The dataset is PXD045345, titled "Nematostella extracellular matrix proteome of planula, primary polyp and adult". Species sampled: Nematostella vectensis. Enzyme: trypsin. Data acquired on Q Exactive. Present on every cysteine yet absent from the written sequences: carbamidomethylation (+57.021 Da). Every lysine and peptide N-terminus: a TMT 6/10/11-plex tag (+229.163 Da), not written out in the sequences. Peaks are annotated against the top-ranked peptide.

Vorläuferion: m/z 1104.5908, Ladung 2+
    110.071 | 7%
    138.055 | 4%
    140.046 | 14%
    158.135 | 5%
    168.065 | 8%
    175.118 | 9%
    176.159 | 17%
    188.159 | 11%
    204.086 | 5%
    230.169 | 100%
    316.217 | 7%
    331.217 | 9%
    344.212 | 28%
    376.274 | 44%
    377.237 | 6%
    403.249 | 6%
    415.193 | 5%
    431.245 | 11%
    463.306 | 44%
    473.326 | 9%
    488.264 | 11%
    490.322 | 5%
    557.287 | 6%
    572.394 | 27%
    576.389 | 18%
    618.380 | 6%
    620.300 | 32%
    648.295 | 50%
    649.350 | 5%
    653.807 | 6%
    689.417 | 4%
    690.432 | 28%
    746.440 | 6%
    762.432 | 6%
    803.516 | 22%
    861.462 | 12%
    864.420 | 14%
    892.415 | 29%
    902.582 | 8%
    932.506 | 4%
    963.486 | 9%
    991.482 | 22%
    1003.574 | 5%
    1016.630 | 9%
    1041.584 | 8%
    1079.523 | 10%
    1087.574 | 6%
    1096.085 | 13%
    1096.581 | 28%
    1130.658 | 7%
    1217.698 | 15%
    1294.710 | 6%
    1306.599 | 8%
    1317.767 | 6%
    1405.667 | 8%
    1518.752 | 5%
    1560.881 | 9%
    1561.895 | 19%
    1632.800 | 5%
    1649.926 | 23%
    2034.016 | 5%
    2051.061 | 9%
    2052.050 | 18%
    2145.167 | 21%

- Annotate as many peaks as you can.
  cleaved tag (230.169); a1+ (316.217); b1+ (344.212); y1+ (376.274); a2+ (403.249); int VSNN (415.193); b2+ (431.245); y2+ (463.306); b3+ (488.264); y3+ (576.389); a4+ (620.300); b4+ (648.295); y4+ (690.432); y5+ (803.516); a6+ (864.420); b6+ (892.415); y6+ (902.582); a7+ (963.486); b7+ (991.482); y7+ (1016.630); parent-NH3++ (1096.085); parent-NH3++ M+1 (1096.581); y8+ (1130.658); y9+ (1217.698); b10+ (1306.599); b11+ (1405.667); b12+ (1518.752); y12+ (1560.881); b13+ (1632.800)

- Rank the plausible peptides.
    NSGCPFVSNNVLNISK - confident, 99%

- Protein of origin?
  G-protein coupled receptors family 1 profile domain-containing protein (NEMVEDRAFT_v1g202235, A7RU76), residues 709 to 724.

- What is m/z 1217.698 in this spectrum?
  For m/z 1217.698, the assignment is y9+: the last 9 residues (SNNVLNISK), charge 1+.

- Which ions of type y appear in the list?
  y1, y2, y3, y4, y5, y6, y7, y8, y9 and y12.

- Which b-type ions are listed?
  b1, b2, b3, b4, b6, b7, b10, b11, b12 and b13.